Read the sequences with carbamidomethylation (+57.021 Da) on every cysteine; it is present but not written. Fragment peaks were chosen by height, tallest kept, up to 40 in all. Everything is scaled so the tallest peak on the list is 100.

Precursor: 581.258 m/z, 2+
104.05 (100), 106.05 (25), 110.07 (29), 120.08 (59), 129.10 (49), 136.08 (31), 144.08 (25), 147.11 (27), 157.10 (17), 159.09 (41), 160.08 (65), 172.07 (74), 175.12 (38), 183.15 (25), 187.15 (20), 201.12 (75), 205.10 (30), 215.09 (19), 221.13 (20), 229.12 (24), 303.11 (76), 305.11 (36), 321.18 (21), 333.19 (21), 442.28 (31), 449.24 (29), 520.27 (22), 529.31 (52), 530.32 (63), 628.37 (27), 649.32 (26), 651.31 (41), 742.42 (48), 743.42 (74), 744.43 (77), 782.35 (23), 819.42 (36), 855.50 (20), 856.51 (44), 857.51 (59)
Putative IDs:
1. MTFMMAQSSK - 99%
Modified residues: none
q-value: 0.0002
Order taken from the database: M1-F3
Fragment matches:
104.05 100 imm(M)
106.05 25 none
110.07 29 none
120.08 59 imm(F)
129.10 49 y1-18
136.08 31 none
144.08 25 none
147.11 27 y1
157.10 17 none
159.09 41 none
160.08 65 none
172.07 74 none
175.12 38 none
183.15 25 none
187.15 20 none
201.12 75 none
205.10 30 a2
215.09 19 b2-18
221.13 20 none
229.12 24 none
303.11 76 none
305.11 36 none
321.18 21 y3
333.19 21 none
442.28 31 none
449.24 29 y4
520.27 22 y5
529.31 52 none
530.32 63 none
628.37 27 none
649.32 26 none
651.31 41 y6
742.42 48 none
743.42 74 none
744.43 77 none
782.35 23 y7
819.42 36 none
855.50 20 none
856.51 44 none
857.51 59 none

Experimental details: Sample species: Neurospora crassa. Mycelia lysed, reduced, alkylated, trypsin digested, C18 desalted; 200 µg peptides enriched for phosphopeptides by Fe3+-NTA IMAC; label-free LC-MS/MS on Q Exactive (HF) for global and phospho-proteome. Sample conditions: strain: FGSC 2489; genotype: wild type; medium: Vogel's salts, pre-grown on 2% sucrose; treatment: cellobiose; dose: 0.5%; time: 2 minute. Digestion enzyme: trypsin.